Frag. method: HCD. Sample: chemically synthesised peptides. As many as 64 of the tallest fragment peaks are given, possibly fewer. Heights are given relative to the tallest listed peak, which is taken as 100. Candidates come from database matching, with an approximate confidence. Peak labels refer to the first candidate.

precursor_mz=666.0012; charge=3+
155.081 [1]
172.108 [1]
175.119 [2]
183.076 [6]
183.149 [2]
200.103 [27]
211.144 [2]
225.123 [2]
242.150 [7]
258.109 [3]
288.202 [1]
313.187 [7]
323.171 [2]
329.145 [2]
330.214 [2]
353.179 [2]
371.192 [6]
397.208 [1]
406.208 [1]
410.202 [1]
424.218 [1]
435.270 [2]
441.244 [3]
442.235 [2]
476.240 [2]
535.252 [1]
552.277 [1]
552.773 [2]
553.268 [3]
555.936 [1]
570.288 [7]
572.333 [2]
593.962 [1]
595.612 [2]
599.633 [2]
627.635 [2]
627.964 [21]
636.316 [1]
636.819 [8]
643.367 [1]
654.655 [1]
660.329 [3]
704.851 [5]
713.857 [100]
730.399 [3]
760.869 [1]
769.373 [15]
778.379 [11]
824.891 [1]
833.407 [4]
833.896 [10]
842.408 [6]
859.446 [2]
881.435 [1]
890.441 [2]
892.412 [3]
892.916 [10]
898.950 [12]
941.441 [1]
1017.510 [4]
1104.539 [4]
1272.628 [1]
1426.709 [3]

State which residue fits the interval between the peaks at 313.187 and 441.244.
For a gap of 128.057, the match is glutamine (Q), with residue mass 128.059.

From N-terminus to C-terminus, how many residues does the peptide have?
The peptide is 19 residues long.

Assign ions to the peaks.
175.12 -> y1 +R; 288.20 -> y2 +L; 435.27 -> y3 +F; 572.33 -> y4 +H; 643.37 -> y5 +A; 730.40 -> y6 +S; 859.45 -> y7 +E; 1017.51 -> y9 +GT; 1104.54 -> y10 +S; 552.77 -> y10²⁺; 1272.63 -> y12 +PA; 636.82 -> y12²⁺; 1426.71 -> y14 +PG; 713.86 -> y14²⁺; 778.38 -> y15²⁺ +E; 842.41 -> y16²⁺ +Q; 898.95 -> y17²⁺ +L; 599.63 -> y17³⁺; 200.10 -> b2 +AQ; 313.19 -> b3 +L; 441.24 -> b4 +Q; 570.29 -> b5 +E; 704.85 -> y14-H2O²⁺; 769.37 -> y15-H2O²⁺; 833.41 -> y16-H2O²⁺; 833.90 -> y16-NH3²⁺; 890.44 -> y17-NH3²⁺; 183.08 -> b2-NH3; 424.22 -> b4-NH3; 552.28 -> b5-H2O; 172.11 -> a2; 660.33 -> precursor-NH3³⁺; 155.08 -> int(PG); 242.15 -> int(QL); 258.11 -> int(QE); 323.17 -> int(PGPA); 353.18 -> int(LQE-H2O); 371.19 -> int(LQE); 410.20 -> int(PGPAS)

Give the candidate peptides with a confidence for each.
#1 AQLQEPGPASGTESAHFLR [99%]